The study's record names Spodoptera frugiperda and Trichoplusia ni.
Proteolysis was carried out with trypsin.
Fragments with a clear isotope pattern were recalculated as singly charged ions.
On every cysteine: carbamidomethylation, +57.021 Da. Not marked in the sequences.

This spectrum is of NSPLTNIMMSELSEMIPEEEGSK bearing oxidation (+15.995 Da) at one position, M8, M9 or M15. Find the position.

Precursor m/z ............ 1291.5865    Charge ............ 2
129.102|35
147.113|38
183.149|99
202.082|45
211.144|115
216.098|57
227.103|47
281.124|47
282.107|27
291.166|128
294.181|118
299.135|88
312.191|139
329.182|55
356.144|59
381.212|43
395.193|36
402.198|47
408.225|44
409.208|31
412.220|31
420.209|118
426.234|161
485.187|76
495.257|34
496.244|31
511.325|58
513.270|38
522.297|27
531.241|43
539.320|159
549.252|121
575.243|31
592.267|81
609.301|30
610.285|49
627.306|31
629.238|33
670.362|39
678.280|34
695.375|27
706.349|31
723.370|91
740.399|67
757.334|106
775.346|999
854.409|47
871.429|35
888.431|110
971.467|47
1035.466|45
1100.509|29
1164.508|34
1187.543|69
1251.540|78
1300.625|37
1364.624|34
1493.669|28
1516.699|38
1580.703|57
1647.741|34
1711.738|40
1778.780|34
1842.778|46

Localization to M15 is in line with y10 at 1164.508, y11 at 1251.540 and y14 at 1580.703; localization to M9 is not. M15, not M8, is consistent with y11 at 1251.540, y14 at 1580.703 and y15 at 1711.738. The site of modification is M15; the peptide is NSPLTNIMMSELSEM(ox)IPEEEGSK.

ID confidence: 0.99
Fragment annotation:
129.102	y1-H2O
147.113	y1
183.149	int(PL-CO)
202.082	b2
211.144	int(PL)
216.098	int(TN)
227.103	int(PE)
281.124	b3-H2O
282.107	b3-NH3
291.166	y3
294.181	int(PLT-H2O)
299.135	b3
312.191	int(PLT)
329.182	int(LTN)
356.144	int(PEE)
395.193	b4-NH3
402.198	y4-H2O
412.220	b4
420.209	y4
426.234	int(PLTN)
485.187	int(PEEE)
495.257	b5-H2O
496.244	b5-NH3
513.270	b5
531.241	y5-H2O
539.320	int(PLTNI)
549.252	y5
609.301	b6-H2O
610.285	b6-NH3
627.306	b6
629.238	int(PEEEGS)
670.362	int(PLTNIM)
723.370	b7-NH3
740.399	b7
757.334	y7-H2O
775.346	y7
854.409	b8-NH3
871.429	b8
888.431	y8
971.467	y9-CH4SO
1035.466	y9
1100.509	y10-CH4SO
1164.508	y10
1187.543	y11-CH4SO
1251.540	y11
1300.625	y12-CH4SO
1364.624	y12
1493.669	y13
1516.699	y14-CH4SO
1580.703	y14
1647.741	y15-CH4SO
1711.738	y15
1778.780	y16-CH4SO
1842.778	y16